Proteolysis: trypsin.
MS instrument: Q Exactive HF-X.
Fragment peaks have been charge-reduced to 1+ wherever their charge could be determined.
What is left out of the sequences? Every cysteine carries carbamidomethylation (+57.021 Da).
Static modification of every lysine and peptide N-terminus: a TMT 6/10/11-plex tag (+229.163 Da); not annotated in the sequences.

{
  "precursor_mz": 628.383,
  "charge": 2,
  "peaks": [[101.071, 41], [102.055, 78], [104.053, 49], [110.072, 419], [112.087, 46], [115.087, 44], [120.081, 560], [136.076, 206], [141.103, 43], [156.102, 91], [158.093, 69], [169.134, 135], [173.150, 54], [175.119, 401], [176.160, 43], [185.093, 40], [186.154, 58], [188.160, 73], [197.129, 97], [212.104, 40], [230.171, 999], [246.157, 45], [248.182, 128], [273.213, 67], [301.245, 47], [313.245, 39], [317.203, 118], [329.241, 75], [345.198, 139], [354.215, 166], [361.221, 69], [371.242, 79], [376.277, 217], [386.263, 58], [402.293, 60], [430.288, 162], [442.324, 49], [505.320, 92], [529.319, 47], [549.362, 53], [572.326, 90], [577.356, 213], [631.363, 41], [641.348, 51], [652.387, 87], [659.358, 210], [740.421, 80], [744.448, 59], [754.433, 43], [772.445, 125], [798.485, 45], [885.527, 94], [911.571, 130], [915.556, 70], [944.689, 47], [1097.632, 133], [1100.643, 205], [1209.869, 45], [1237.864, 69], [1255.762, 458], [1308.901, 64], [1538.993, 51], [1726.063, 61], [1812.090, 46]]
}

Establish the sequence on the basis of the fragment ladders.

The precursor has m/z 628.383 and charge 2+, which gives a neutral mass of 1254.751 Da.

y ladder as read from the C-terminus, with water plus a proton (19.018) as the base:
y1 175.119: +156.101 = R
y3 371.242: +196.123 = maybe P + V; order not shown
y(n) 798.485: +427.243 = an unread stretch
y(n) 911.571: +113.086 = L/I
Subtracting the last y ion from MH+: 344.19 = D with the terminal +229.16

b series (read from the N-terminus; start 1.007, a proton):
b1 345.198: +344.191 = D with the terminal +229.16
b3 572.326: +227.128 = maybe A + R, or L/I + N, or Q + V; order not shown
b4 659.358: +87.032 = S
b5 772.445: +113.087 = L/I
b6 885.527: +113.082 = L/I
Last b ion to MH+ minus water: 352.22 = an unread stretch

From b 572.326, y 798.485 and the neutral mass: 114.04 = N

That gives DLNSLL<gap 196.123>R; these steps do not settle the rest. L is written for L/I.

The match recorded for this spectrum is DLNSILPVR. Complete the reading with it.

196.123 Da is PV, whose residues add up to 196.121.
Peptide mass: 1254.750 Da (calculated).

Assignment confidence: confident, 99%
Fragment annotation:
mz,ion
175.119,y1
371.242,y3
798.485,y7
911.571,y8
345.198,b1
572.326,b3
659.358,b4
772.445,b5
885.527,b6
158.093,y1-NH3
354.215,y3-NH3
641.348,b4-H2O
754.433,b5-H2O
317.203,a1
430.288,a2
631.363,a4
744.448,a5
1255.762,precursor
112.087,R-NH3 immonium
230.171,intact tag